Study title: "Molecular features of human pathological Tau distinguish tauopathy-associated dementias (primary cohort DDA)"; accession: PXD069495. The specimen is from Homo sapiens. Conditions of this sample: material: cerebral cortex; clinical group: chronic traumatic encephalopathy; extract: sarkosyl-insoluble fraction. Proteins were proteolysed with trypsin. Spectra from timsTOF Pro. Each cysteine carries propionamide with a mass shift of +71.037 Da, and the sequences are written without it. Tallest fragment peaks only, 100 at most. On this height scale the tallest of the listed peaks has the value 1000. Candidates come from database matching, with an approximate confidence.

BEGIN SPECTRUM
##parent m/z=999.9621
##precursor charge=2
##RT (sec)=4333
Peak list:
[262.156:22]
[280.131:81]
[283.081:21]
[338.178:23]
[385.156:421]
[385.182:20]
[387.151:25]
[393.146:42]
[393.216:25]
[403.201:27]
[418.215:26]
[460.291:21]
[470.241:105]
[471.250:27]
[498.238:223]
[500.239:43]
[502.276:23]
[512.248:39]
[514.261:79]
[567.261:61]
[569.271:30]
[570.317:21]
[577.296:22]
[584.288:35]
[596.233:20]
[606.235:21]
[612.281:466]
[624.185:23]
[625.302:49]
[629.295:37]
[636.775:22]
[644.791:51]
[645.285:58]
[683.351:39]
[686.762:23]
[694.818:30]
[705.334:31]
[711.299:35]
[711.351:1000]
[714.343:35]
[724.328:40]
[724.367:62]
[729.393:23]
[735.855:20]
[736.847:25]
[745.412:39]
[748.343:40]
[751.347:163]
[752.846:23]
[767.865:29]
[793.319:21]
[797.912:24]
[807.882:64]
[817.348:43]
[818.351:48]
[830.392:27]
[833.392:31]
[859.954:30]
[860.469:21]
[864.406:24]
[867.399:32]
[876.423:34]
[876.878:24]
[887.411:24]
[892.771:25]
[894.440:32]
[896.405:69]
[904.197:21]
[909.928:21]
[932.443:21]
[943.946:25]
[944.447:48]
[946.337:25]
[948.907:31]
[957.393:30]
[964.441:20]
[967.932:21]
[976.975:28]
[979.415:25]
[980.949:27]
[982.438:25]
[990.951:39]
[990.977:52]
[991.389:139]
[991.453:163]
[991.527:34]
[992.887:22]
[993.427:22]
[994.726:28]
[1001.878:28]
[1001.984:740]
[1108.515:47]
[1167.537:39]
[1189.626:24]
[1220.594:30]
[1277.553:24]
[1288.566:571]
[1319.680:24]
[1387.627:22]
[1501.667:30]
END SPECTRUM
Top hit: (pyro)-QCVINVPSLCGMDHTEK
How sure: 99%
Next best: none
PTMs: cyclisation to pyroglutamate on the N-terminus; Molecular formula: C83H135N23O28S3; Explained intensity: 54%; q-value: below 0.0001; Source protein: Protein kinase C alpha type (PRKCA, P17252); Taxon: Homo sapiens; Neutral mass: 1997.910 Da; Order taken from the database: C2-V3, P7-L9, G11-M12, H14-K17
Peak annotations:
| m/z | ion |
|---|---|
| 514.26 | y4+ |
| 629.30 | y5+ |
| 817.35 | y7+ |
| 991.39 | y8+ |
| 1288.57 | y11+ |
| 644.79 | y11++ |
| 1387.63 | y12+ |
| 1501.67 | y13+ |
| 751.35 | y13++ |
| 807.88 | y14++ |
| 944.45 | y16++ |
| 385.16 | b3+ |
| 498.24 | b4+ |
| 612.28 | b5+ |
| 711.35 | b6+ |
| 470.24 | a4+ |
| 584.29 | a5+ |
| 683.35 | a6+ |
| 990.95 | precursor-H2O++ |
| 991.45 | precursor-NH3++ |